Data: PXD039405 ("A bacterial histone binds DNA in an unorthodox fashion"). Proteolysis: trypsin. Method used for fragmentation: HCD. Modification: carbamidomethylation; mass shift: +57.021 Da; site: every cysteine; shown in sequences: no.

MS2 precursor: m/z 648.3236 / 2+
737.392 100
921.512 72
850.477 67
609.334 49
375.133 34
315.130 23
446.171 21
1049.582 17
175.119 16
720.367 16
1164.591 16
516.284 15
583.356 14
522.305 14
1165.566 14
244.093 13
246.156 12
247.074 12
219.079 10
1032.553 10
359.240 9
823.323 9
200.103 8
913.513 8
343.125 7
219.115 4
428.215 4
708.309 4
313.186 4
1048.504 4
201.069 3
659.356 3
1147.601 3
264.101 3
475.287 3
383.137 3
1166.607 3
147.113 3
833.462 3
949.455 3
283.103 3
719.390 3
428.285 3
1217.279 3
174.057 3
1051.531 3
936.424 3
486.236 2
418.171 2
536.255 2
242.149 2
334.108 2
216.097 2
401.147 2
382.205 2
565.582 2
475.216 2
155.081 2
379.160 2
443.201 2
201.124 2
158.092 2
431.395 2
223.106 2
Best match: MDQALQSYLAR
Probability: 0.99
Mods: none
Formula: C55H90N16O18S
Theoretical neutral mass: 1294.6340 Da
Precursor mass error: -1.0 ppm
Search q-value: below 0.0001
Observed mass: 1294.633 Da
Labelled peaks: y_1-NH3 (158.092), y_1 (175.119), internal-QA (200.103), internal-QS (216.097), a_2 (219.079), internal-LQ (242.149), internal-DQ (244.093), y_2 (246.156), b_2 (247.074), internal-QAL (313.186), internal-DQA (315.130), y_3 (359.240), b_3 (375.133), internal-QSY (379.160), internal-DQAL (428.215), b_4 (446.171), y_9-H2O 2+ (516.284), y_4 (522.305), y_5 (609.334), y_6-H2O (719.390), y_6-NH3 (720.367), y_6 (737.392), y_7 (850.477), y_8 (921.512), y_9-NH3 (1032.553), y_9 (1049.582), y_10 (1164.591)